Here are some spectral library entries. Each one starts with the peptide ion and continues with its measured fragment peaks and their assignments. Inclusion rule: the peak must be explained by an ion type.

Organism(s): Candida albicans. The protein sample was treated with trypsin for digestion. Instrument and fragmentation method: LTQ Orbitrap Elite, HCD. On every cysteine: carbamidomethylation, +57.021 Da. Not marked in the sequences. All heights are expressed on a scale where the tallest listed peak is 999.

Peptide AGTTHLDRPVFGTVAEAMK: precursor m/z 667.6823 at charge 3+
102.056	206	immonium E
104.054	409	immonium M
110.072	526	immonium H
120.082	300	immonium F
129.103	881	y1-H2O
130.087	673	y1-NH3
147.114	999	y1
171.114	140	int(VA)
201.088	158	int(AE)
230.115	134	b3
239.116	157	int(TH)
278.155	566	y2
313.153	129	b4-H2O
349.192	338	y3
426.721	114	b8++
440.225	125	a5
468.224	203	b5
591.313	152	y16+++
626.830	162	b12++
644.000	165	y18+++
662.014	201	parent-NH3+++
677.352	392	b13++
710.871	199	y13++
717.881	222	b14-H2O++
726.887	280	b14++
762.406	343	b15++
762.908	353	b15++ isotope
767.412	516	y14++
826.928	495	b16++
835.945	397	y15++
862.452	143	b17++
886.467	118	y16++
Match confidence: confident

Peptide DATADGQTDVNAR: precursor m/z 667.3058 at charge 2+
101.072	170	immonium Q
145.098	386	int(AT-CO)
155.082	129	int(AT-H2O)
159.077	647	a2
173.093	327	int(AT)
175.120	307	y1
187.072	829	b2
246.157	138	y2
270.110	966	b3-H2O
288.120	633	b3
341.148	286	b4-H2O
360.201	308	y3
459.270	533	y4
574.298	337	y5
675.346	776	y6
803.408	222	y7
843.398	129	y8-NH3
860.426	979	y8
975.455	999	y9
1046.492	503	y10
Match confidence: confident

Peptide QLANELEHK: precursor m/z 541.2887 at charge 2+
101.072	281	a1
102.056	155	immonium E
110.072	999	immonium H
129.103	480	y1-H2O
130.087	250	y1-NH3
147.114	369	y1
186.088	159	int(AN)
214.156	644	a2
224.140	203	b2-H2O
225.124	160	b2-NH3
242.151	147	b2
266.163	375	y2-H2O
267.110	143	int(EH)
284.173	729	y2
395.207	155	y3-H2O
413.217	173	y3
526.302	225	y4
532.283	404	parent-H2O++
538.266	142	b5-H2O
539.250	141	b5-NH3
637.338	159	y5-H2O
655.345	215	y5
769.389	281	y6
780.390	284	b7-H2O
840.426	581	y7
Match confidence: confident

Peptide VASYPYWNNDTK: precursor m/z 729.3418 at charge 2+
129.103	216	y1-H2O
136.076	964	immonium Y
143.119	535	a2
147.114	201	y1
159.077	91	int(AS)
159.093	116	immonium W
171.114	880	b2
233.129	273	int(YP-CO)
240.136	660	b3-H2O
248.162	222	y2
258.146	569	b3
261.125	234	int(YP)
477.233	149	y4
519.241	274	y8++
591.277	302	y5
777.356	390	y6
790.320	163	int(PYWNND)
940.420	222	y7
1020.452	164	y8-NH3
1037.475	999	y8
Match confidence: confident